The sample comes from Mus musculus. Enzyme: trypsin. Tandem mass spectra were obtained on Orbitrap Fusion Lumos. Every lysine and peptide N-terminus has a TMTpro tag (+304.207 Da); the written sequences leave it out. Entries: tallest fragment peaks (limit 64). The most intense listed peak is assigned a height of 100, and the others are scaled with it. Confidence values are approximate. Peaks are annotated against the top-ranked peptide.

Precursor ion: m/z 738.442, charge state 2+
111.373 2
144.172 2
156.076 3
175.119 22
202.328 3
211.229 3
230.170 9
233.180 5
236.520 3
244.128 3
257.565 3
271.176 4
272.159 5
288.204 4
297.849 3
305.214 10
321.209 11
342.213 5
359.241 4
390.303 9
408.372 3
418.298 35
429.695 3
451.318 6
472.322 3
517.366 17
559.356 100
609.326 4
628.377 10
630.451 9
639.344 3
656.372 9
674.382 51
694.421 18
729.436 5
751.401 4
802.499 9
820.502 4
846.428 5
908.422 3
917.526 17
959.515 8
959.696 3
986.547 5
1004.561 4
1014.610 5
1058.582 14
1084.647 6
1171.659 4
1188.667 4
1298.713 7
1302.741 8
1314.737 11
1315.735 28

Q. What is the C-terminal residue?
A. Arginine, written R.

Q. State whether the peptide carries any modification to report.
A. Yes. To be listed: deamidation on N6.

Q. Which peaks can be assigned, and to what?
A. 175.119 y1, 271.176 y2-NH3, 272.159 int. SLA, 288.204 y2, 305.214 intact tag, 342.213 y3-NH3, 359.241 y3, 390.303 a1, 418.298 b1, 472.322 y4, 517.366 b2, 559.356 y5, 630.451 b3, 656.372 y6-H2O, 674.382 y6, 729.436 p-H2O++, 802.499 b5, 846.428 y8, 917.526 b6, 959.515 y9, 986.547 b7-H2O, 1004.561 b7, 1058.582 y10, 1171.659 b9-NH3

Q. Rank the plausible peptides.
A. LVLGDN(deam)SLAIR (99%)

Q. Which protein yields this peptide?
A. Aspartate aminotransferase, cytoplasmic (Got1, P05201), residues 87 to 97.

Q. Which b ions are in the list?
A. b1, b2, b3, b5, b6 and b7.

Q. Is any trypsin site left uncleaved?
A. None present.

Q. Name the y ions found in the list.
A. y1, y2, y3, y4, y5, y6, y8, y9 and y10.